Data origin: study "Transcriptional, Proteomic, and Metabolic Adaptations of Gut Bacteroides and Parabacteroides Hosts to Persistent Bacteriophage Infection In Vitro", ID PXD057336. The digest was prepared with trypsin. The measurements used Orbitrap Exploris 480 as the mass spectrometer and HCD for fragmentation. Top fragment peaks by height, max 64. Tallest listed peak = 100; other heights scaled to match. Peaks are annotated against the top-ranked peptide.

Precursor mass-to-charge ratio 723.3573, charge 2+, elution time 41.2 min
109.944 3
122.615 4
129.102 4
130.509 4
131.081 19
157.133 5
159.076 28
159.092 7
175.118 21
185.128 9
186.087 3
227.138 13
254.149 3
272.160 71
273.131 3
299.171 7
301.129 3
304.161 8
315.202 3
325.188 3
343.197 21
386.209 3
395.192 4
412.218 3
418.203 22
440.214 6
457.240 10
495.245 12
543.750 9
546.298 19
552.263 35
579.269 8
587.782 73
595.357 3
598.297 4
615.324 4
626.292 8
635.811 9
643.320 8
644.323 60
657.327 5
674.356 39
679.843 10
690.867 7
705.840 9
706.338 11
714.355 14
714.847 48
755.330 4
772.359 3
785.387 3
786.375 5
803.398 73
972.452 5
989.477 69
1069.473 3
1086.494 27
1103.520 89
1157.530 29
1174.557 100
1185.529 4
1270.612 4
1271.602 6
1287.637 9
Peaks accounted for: y1 +R = 175.118 | y2 +E = 304.161 | y3 +N = 418.203 | y4 +K = 546.298 | y5 +Q = 674.356 | y6 +E = 803.398 | y7 +W = 989.477 | y7++ = 495.245 | y8 +N = 1103.520 | y8++ = 552.263 | y9 +A = 1174.557 | y9++ = 587.782 | y10 +I = 1287.637 | y10++ = 644.323 | y11++ +A = 679.843 | b2 +SA = 159.076 | b3 +I = 272.160 | b4 +A = 343.197 | b5 +N = 457.240 | b6 +W = 643.320 | b7 +E = 772.359 | b11 = 1271.602 | y5-NH3 = 657.327 | y6-H2O = 785.387 | y6-NH3 = 786.375 | y7-NH3 = 972.452 | y8-NH3 = 1086.494 | y8-NH3++ = 543.750 | y9-NH3 = 1157.530 | y9-NH3++ = 579.269 | y10-NH3 = 1270.612 | y10-NH3++ = 635.811 | b3-H2O = 254.149 | b4-H2O = 325.188 | b5-NH3 = 440.214 | b6-NH3 = 626.292 | b7-NH3 = 755.330 | a2 = 131.081 | a4 = 315.202 | a6 = 615.324 | parent-H2O++ = 714.355 | parent-NH3++ = 714.847 | internal AI-CO = 157.133 | internal AI = 185.128 | internal AN = 186.087 | internal IAN = 299.171 | internal NW = 301.129 | imm(W) = 159.092
Peptide: SAIANWEQKNER (prob. 99%)
Mods: none
Theoretical neutral mass: 1444.7059 Da
Matched intensity: 93%
Bond coverage: 11 of 11
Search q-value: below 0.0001
Precursor neutral mass: 1444.700 Da
Order not fixed by the main ion series: none